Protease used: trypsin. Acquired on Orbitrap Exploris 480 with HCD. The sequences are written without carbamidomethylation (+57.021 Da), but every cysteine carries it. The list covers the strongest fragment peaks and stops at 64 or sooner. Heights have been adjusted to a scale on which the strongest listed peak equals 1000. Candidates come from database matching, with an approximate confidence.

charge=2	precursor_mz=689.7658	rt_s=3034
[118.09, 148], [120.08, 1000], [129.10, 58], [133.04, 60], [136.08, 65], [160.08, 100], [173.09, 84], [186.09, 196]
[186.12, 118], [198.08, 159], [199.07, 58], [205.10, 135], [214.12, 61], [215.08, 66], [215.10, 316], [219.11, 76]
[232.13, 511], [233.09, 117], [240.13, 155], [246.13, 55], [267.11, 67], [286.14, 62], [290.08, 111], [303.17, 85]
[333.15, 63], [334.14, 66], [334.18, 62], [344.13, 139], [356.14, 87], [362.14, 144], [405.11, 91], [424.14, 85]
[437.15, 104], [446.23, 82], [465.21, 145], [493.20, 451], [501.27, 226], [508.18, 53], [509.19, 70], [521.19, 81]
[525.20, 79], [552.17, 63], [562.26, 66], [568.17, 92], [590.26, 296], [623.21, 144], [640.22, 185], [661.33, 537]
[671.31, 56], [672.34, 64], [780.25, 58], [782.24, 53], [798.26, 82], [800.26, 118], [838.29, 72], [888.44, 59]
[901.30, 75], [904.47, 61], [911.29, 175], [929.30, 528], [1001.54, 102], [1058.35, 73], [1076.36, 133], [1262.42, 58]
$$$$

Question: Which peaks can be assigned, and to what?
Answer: 118.09: y1, 232.13: y2, 303.17: y3, 233.09: b2, 362.14: b3, 525.20: b4, 640.22: b5, 800.26: b6, 929.30: b7, 1076.36: b8, 214.12: y2-H2O, 215.10: y2-NH3, 286.14: y3-NH3, 215.08: b2-H2O, 344.13: b3-H2O, 782.24: b6-H2O, 911.29: b7-H2O, 1058.35: b8-H2O, 205.10: a2, 334.14: a3, 901.30: a7, 186.09: int AN, 219.11: int FA, 290.08: int CE, 333.15: int FAN, 405.11: int DCE, 437.15: int CEF, 508.18: int CEFA, 509.19: int TEYD, 568.17: int EYDC, 120.08: F immonium, 133.04: C(cam) immonium, 136.08: Y immonium

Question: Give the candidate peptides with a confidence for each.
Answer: MTEYDCEFANV (prob. 99%)

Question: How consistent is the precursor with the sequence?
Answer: From the calculated m/z, 689.7681, an error of -3.4 ppm follows.

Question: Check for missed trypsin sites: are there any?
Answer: Count: 0.

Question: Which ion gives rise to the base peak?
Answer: At m/z 120.08 the ion is F immonium, which denotes the immonium ion of phenylalanine.